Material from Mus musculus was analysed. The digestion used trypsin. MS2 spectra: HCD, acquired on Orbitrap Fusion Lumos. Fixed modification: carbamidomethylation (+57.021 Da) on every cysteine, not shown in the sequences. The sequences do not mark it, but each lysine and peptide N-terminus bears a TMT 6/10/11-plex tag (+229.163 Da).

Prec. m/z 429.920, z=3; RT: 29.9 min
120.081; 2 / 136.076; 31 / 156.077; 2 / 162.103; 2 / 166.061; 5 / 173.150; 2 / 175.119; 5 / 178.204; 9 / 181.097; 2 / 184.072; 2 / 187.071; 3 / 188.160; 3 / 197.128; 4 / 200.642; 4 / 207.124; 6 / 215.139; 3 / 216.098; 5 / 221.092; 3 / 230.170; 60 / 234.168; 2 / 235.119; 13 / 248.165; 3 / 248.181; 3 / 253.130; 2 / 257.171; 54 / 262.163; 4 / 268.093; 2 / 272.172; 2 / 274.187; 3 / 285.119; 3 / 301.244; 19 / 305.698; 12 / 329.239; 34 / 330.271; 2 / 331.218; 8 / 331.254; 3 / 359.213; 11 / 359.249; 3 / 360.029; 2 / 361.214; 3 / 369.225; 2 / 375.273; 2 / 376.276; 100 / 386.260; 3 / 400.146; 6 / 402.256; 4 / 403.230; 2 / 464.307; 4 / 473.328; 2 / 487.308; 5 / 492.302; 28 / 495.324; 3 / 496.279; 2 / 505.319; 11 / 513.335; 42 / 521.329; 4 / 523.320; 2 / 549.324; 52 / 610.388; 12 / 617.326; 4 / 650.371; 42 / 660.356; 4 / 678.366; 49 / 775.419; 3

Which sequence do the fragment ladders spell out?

The neutral mass is 1286.738 Da for the 3+ precursor at m/z 429.920.

Reading the y ions from the C-terminus, with water plus a proton (19.018) as the start:
y1 376.276: +357.258 = K(+229.16)
y2 513.335: +137.059 = H
y3 610.388: +97.053 = P
How far from the last y ion to MH+? 677.36 = a gap that this step does not resolve

Start at 1.007 (a proton) and follow the b series from the N-terminus:
b1 329.239: +328.232 = V with the terminal +229.16
b2 492.302: +163.063 = Y
b3 549.324: +57.022 = G
b4 678.366: +129.042 = E
b5 775.419: +97.053 = P
Final b -> MH+ less water: 494.32 = a gap consistent with H + K(+229.16)

Record: peptide VYGEPHK, matched; mass 1286.739 Da, calculated.

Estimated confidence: firm
Explained peaks: immonium Y 136.08 | internal GE 187.07 | internal PH-28 207.12 | internal YG 221.09 | whole tag 230.17 | internal PH 235.12 | y2^2 257.17 | a1 301.24 | y3^2 305.70 | b1 329.24 | y1-17 359.25 | y4-18^2 361.21 | y1 376.28 | a2 464.31 | b2 492.30 | y2-18 495.32 | y2 513.34 | a3 521.33 | b3 549.32 | y3 610.39 | a4 650.37 | b4-18 660.36 | b4 678.37 | b5 775.42